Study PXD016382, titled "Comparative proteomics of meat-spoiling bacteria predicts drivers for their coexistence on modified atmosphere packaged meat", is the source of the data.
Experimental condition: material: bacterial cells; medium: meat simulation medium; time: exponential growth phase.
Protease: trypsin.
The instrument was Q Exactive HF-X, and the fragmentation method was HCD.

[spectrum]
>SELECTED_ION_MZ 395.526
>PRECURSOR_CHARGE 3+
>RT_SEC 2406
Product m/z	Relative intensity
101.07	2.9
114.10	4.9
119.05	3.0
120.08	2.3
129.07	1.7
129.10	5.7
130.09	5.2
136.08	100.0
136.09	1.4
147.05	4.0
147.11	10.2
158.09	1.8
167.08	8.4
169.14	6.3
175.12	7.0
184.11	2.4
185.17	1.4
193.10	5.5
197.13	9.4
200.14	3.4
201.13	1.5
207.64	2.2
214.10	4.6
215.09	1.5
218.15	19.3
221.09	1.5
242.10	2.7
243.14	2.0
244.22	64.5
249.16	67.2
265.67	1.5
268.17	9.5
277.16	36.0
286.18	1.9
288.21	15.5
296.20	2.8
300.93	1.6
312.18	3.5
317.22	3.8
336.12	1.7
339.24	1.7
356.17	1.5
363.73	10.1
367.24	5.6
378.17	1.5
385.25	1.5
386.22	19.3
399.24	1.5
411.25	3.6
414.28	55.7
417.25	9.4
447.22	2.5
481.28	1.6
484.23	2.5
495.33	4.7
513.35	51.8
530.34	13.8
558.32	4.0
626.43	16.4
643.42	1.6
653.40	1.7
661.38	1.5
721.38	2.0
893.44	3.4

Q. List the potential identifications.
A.
1) AGYGDYFVHR 99%

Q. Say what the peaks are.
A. 101.07 = a2, 120.08 = immonium F, 129.07 = b2, 136.08 = immonium Y, 158.09 = y1-NH3, 175.12 = y1, 312.18 = y2, 336.12 = internal-YGD, 411.25 = y3, 447.22 = y7^2, 558.32 = y4, 721.38 = y5, 893.44 = y7
Likely interfering peptide: YLVPVAK, charge 2, m/z 395.25; its peaks: 147.11 = y1, 218.15 = y2, 277.16 = b2, 317.22 = y3, 414.28 = y4, 513.35 = y5, 626.43 = y6